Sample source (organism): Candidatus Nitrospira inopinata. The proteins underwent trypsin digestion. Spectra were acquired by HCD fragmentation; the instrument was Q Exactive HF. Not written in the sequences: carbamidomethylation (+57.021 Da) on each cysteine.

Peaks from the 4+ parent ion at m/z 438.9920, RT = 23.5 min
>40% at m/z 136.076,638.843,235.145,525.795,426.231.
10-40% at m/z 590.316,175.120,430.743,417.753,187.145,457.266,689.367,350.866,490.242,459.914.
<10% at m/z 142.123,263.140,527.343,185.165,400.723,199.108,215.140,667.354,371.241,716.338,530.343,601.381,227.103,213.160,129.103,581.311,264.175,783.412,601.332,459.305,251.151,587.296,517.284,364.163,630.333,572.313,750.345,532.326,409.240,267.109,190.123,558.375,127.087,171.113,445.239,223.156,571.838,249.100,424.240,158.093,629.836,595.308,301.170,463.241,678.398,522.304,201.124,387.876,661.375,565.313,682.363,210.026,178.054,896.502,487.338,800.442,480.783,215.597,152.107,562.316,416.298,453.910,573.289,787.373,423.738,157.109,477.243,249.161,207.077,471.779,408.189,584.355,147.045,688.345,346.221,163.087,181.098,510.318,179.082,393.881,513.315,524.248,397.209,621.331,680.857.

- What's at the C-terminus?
  R = arginine.

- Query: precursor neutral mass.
  1751.939 Da, found by subtracting 1.00728 from the m/z and multiplying the difference by 4.

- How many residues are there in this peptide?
  15 amino acid residues.

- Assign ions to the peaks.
  175.120 → y1 +R
371.241 → y3 +PV
527.343 → y4 +R
264.175 → y4 2+
800.442 → y7 +TGD
400.723 → y7 2+
457.266 → y8 2+ +L
525.795 → y9 2+ +H
350.866 → y9 3+
590.316 → y10 2+ +E
393.881 → y10 3+
638.843 → y11 2+ +P
426.231 → y11 3+
689.367 → y12 2+ +T
459.914 → y12 3+
263.140 → b2 +YV
157.109 → y1-H2O
158.093 → y1-NH3
510.318 → y4-NH3
682.363 → y6-NH3
783.412 → y7-NH3
896.502 → y8-NH3
517.284 → y9-NH3 2+
581.311 → y10-H2O 2+
629.836 → y11-H2O 2+
630.333 → y11-NH3 2+
680.857 → y12-NH3 2+
235.145 → a2
171.113 → int TP-CO
181.098 → int TP-H2O
185.165 → int VI-CO
187.145 → int IT-CO
199.108 → int TP
213.160 → int VI
215.140 → int IT
223.156 → int HL-CO
227.103 → int PE
249.100 → int EH-H2O
251.151 → int HL
267.109 → int EH
364.163 → int PEH
136.076 → imm Y

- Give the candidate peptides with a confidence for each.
  YVITPEHLTGDRPVR 99%

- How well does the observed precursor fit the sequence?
  The calculated value is m/z 438.9902, and the resulting error is +4.0 ppm.

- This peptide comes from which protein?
  Uncharacterized protein (NITINOP_1089, A0A0S4KRW8), residues 93 to 107.

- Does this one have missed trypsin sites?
  None.

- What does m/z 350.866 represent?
  The ion observed at m/z 350.866 is y9 3+. It represents the last 9 residues (HLTGDRPVR), charge 3+.